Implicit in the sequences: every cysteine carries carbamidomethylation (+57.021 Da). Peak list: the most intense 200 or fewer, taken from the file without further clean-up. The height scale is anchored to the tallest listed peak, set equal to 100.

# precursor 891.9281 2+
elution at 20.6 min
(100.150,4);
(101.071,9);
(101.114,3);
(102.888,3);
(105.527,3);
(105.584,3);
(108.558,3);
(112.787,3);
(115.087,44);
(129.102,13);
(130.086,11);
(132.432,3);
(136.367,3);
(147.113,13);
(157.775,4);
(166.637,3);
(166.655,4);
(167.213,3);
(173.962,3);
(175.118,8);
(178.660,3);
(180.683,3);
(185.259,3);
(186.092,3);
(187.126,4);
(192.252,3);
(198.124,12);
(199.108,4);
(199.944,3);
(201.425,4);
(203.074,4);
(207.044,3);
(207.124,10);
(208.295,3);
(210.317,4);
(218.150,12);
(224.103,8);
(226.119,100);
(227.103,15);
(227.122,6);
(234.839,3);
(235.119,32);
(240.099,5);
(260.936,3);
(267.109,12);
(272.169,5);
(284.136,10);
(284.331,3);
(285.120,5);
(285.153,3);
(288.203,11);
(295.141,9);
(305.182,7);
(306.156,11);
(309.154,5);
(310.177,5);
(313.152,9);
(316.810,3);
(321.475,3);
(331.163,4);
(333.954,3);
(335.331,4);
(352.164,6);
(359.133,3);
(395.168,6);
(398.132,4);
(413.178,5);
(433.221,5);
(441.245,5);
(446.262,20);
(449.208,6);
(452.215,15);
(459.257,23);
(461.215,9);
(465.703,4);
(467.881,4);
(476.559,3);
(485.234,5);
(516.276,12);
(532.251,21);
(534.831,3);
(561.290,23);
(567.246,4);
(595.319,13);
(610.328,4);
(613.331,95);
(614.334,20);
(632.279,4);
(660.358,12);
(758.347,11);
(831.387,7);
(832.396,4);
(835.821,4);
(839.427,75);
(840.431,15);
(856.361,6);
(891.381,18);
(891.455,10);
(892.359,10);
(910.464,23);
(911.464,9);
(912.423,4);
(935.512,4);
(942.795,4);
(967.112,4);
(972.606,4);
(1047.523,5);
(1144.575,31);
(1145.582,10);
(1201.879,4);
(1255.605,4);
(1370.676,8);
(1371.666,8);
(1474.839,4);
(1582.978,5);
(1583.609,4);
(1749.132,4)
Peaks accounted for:
147.113  y(1)+ +K
218.150  y(2)+ +A
305.182  y(3)+ +S
459.257  y(5)+ +PG
516.276  y(6)+ +G
613.331  y(7)+ +P
839.427  y(9)+ +PE
910.464  y(10)+ +A
1047.523  y(11)+ +H
1144.575  y(12)+ +P
1370.676  y(14)+ +PE
285.120  b(3)+ +[+43.0058]-GSP
413.178  b(4)+ +Q
129.102  y(1)-H2O+
130.086  y(1)-NH3+
441.245  y(5)-H2O+
595.319  y(7)-H2O+
1255.605  y(13)-H2O+
267.109  b(3)-H2O+
395.168  b(4)-H2O+
856.361  b(8)-NH3+
295.141  int. SPQ-H2O
306.156  int. PHA
309.154  int. PGPG
313.152  int. SPQ
452.215  int. PQPE
461.215  int. PEPH
532.251  int. PEPHA
101.071  immonium Q
614.334  y(7)+ isotope
840.431  y(9)+ isotope
911.464  y(10)+ isotope
1145.582  y(12)+ isotope
Suggested sequence: [+43.0058]-GSPQPEPHAPEPGPGSAK
Posterior probability: 99%
Also possible: nothing close
PTMs: carbamylation on the N-terminus; Elemental formula: C76H115N23O27; Cleavages seen: 12 of 17

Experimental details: The sample material stems from Homo sapiens. Recorded for this sample: clinical group: histologically normal; time: adult; material: platelets; extract: basic reversed-phase peptide fractionation; method: basic reversed-phase fractionation, LTQ Orbitrap Velos; fraction: 06. Proteins were subjected to digestion with trypsin. Ion dissociation was performed by HCD.